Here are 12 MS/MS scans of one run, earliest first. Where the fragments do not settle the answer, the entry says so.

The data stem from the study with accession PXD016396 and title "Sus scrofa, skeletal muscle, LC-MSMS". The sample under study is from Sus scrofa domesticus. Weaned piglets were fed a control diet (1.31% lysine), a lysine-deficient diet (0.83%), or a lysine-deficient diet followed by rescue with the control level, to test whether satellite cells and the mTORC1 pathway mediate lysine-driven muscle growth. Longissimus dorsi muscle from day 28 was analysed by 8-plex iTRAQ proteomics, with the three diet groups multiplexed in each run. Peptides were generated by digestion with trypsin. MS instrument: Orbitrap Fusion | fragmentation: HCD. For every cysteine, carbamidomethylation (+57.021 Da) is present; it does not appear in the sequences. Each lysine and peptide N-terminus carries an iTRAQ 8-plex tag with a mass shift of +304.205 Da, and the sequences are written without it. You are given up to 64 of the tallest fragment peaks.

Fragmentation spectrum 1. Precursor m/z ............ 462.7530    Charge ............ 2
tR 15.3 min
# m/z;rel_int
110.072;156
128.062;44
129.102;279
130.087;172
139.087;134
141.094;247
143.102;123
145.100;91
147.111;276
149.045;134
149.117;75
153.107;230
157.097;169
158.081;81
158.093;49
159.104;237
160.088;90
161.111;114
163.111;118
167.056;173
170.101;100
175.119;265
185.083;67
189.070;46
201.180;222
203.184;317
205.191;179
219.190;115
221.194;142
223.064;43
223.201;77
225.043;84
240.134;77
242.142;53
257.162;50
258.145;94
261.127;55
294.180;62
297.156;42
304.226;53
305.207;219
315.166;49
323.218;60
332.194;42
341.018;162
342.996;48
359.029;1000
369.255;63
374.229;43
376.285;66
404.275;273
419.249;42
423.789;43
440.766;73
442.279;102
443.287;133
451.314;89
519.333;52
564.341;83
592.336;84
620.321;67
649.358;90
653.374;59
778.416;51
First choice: not identified

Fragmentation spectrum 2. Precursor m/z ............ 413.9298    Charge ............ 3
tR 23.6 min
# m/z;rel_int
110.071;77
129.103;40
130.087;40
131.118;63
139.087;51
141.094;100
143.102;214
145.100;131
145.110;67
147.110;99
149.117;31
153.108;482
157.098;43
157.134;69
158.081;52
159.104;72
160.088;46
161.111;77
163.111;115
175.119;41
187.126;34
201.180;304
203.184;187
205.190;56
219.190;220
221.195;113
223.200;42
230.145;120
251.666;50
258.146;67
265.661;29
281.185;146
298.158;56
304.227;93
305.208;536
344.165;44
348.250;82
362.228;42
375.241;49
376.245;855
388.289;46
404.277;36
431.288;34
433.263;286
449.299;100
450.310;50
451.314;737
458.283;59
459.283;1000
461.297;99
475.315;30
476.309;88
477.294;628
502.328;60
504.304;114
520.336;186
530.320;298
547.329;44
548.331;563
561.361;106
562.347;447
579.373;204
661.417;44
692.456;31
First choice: unidentified

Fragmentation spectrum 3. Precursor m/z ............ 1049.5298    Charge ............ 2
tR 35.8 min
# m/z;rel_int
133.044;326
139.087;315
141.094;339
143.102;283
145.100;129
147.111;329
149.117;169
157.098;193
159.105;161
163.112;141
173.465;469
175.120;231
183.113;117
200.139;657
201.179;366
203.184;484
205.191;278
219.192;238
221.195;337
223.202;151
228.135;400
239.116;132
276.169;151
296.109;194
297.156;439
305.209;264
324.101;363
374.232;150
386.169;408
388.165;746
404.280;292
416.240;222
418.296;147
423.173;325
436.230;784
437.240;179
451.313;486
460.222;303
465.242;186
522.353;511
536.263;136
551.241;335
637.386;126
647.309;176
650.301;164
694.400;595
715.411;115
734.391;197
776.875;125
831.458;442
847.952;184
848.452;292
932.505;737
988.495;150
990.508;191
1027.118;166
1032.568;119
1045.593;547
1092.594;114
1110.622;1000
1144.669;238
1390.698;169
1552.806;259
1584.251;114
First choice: no reliable match

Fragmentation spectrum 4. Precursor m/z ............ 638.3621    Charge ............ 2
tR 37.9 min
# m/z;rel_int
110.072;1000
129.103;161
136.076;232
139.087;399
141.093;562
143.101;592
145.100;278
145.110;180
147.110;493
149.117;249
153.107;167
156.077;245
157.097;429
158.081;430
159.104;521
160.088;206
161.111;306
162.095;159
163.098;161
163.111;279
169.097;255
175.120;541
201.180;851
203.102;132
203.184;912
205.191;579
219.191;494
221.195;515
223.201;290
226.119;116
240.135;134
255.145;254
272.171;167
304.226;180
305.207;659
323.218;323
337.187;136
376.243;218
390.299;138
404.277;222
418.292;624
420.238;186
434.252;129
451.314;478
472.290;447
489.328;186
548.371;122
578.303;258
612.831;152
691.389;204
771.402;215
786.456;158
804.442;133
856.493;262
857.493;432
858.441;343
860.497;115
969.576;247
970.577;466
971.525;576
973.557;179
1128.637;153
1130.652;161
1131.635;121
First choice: LSPSDSLPR (70%); alternatively another sequence or form (30%)
Fragment ions: 175.120 = y1 | 255.145 = y2-NH3 | 272.171 = y2 | 390.299 = a1 | 418.292 = b1 | 472.290 = y4 | 771.402 = y7 | 804.442 = b5 | 858.441 = y8

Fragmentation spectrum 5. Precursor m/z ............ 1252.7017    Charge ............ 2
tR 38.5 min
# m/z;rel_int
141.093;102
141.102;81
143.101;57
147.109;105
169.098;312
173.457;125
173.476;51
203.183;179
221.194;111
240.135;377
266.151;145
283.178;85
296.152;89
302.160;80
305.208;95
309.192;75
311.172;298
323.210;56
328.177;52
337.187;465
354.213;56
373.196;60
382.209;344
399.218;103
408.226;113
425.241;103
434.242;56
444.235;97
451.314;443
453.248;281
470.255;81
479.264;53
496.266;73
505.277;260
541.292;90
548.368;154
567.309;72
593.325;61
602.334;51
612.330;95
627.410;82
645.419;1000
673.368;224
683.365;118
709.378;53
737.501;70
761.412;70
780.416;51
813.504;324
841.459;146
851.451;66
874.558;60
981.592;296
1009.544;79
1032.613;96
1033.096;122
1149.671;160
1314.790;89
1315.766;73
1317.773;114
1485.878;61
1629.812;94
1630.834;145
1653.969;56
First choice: unassigned

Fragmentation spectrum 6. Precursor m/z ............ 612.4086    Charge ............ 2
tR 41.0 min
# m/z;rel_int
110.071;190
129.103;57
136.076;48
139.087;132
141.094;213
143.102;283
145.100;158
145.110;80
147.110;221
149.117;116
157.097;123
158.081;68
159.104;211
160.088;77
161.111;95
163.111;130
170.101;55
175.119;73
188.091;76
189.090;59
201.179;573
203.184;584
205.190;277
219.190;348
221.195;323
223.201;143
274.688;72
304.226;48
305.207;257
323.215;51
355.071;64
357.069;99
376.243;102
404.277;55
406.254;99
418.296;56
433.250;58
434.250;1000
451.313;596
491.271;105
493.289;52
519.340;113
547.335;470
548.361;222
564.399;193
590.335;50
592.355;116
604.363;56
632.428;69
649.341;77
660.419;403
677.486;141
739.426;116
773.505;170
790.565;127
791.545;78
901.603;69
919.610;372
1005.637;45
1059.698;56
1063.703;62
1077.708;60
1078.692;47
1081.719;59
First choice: no reliable match

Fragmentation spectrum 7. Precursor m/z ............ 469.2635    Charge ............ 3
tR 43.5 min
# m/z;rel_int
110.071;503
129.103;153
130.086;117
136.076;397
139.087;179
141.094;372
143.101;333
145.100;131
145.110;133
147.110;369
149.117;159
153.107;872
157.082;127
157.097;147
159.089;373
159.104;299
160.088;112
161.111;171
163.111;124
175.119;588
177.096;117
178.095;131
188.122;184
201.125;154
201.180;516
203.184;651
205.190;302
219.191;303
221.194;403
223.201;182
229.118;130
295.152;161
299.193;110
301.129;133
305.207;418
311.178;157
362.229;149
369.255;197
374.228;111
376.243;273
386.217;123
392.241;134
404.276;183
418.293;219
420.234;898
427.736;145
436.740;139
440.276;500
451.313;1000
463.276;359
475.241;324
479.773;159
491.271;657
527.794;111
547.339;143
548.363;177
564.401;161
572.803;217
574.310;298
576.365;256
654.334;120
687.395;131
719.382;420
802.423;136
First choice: DALDIVYHR (90%)
Mass error: +1.3 ppm
Cleavages seen: 7 of 8
Fragment ions: 110.071 = immonium H | 136.076 = immonium Y | 175.119 = y1 | 295.152 = y2-NH3 | 392.241 = a1 | 420.234 = b1 | 463.276 = a2 | 475.241 = y3 | 491.271 = b2 | 574.310 = y4 | 576.365 = a3 | 687.395 = y5 | 719.382 = b4 | 802.423 = y6

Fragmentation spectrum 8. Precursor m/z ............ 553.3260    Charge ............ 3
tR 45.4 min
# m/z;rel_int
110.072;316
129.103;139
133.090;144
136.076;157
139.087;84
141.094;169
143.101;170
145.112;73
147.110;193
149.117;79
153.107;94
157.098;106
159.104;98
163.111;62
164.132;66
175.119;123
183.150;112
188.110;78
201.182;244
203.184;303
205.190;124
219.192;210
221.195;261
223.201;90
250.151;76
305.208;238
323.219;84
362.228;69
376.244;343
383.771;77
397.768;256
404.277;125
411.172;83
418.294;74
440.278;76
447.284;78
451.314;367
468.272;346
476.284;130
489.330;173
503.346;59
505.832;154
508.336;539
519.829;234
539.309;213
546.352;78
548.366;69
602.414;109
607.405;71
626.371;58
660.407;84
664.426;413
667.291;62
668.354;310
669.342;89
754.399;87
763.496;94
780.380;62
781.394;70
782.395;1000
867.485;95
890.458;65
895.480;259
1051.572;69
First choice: none found

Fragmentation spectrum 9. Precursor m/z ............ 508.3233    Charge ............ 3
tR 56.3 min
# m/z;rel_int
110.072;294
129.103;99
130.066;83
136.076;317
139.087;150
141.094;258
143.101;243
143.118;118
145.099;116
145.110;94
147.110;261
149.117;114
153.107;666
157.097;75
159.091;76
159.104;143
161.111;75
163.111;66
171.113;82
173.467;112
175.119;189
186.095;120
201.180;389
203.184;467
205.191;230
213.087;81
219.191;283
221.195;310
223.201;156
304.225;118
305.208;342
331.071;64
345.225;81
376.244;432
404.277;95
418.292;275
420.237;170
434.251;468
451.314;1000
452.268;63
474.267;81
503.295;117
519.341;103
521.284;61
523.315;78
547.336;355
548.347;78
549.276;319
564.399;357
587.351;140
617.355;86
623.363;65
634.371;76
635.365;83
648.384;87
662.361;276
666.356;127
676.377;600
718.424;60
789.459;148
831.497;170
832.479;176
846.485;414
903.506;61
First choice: ELELGILK (98%)
Mass error: -7.3 ppm
Cleavages seen: 7 of 7
Fragment ions: 434.251 = b1 | 451.314 = y1 | 519.341 = a2 | 547.336 = b2 | 564.399 = y2 | 648.384 = a3 | 676.377 = b3 | 789.459 = b4 | 846.485 = b5

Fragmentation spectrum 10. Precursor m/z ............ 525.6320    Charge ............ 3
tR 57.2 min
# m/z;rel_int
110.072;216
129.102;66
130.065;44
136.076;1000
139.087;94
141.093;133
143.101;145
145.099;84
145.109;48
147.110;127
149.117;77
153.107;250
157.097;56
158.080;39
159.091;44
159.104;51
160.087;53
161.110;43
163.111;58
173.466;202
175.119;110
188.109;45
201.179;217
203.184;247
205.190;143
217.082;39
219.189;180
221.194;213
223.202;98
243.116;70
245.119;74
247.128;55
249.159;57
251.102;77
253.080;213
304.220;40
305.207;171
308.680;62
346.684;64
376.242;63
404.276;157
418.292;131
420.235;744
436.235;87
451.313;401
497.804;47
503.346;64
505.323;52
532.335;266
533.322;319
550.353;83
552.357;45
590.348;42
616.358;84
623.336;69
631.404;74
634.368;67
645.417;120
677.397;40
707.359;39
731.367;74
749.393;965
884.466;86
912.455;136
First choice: no reliable match

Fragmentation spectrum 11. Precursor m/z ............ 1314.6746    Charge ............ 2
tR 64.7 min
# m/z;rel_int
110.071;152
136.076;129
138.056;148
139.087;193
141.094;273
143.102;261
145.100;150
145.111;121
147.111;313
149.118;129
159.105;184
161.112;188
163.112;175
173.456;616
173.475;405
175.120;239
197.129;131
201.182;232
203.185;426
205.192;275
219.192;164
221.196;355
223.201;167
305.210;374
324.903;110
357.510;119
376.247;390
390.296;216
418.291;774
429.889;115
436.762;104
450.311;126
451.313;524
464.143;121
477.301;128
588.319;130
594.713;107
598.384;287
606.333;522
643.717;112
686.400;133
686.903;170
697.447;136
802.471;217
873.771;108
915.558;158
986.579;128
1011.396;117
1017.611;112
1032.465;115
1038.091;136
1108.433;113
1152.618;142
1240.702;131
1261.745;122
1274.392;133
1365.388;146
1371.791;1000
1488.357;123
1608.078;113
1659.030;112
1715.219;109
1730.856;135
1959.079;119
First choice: no confident match

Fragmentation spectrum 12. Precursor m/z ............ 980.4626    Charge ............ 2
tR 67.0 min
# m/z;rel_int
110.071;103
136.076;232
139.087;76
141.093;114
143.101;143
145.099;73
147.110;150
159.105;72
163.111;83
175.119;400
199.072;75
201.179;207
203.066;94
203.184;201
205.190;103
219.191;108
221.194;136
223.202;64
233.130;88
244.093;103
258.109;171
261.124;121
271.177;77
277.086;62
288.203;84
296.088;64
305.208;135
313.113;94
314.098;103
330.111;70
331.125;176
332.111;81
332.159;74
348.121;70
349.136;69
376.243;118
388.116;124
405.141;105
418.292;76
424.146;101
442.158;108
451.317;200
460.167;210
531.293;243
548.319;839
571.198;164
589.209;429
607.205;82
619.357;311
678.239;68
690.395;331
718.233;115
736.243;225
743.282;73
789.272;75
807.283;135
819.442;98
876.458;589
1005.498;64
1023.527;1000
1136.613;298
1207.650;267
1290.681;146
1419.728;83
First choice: not identified